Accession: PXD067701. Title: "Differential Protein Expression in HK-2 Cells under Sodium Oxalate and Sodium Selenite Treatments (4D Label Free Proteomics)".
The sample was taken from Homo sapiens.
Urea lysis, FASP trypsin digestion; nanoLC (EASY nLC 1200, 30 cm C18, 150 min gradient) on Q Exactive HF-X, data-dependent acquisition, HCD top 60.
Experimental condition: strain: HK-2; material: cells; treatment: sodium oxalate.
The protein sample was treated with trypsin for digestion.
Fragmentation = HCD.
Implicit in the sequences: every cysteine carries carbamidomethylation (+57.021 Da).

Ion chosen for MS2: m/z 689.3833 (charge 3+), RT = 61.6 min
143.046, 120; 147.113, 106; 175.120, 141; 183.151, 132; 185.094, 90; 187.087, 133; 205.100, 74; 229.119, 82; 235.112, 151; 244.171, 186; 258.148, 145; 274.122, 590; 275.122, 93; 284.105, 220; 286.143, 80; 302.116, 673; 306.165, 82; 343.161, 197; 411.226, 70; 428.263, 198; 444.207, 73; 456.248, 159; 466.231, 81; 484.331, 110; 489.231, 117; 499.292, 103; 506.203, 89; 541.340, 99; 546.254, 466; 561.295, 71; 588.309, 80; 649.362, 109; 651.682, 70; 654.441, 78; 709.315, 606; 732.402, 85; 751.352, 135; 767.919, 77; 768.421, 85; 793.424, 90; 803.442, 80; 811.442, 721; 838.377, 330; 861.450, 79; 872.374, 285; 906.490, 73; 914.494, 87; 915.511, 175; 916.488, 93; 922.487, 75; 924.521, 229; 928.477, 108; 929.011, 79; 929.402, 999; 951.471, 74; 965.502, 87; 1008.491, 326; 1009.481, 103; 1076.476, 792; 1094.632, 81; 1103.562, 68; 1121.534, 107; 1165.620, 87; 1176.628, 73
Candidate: LPSYAADTAGSQLHAVPVLR
Conf.: medium
Precursor neutral mass: 2065.128 Da
Assigned peaks: 175.120: y1, 484.331: y4, 654.441: y6, 732.402: y14(2+), 767.919: y15(2+), 803.442: y16(2+), 928.477: y18(2+), 651.682: y19(3+), 183.151: a2, 768.421: y15(2+) isotope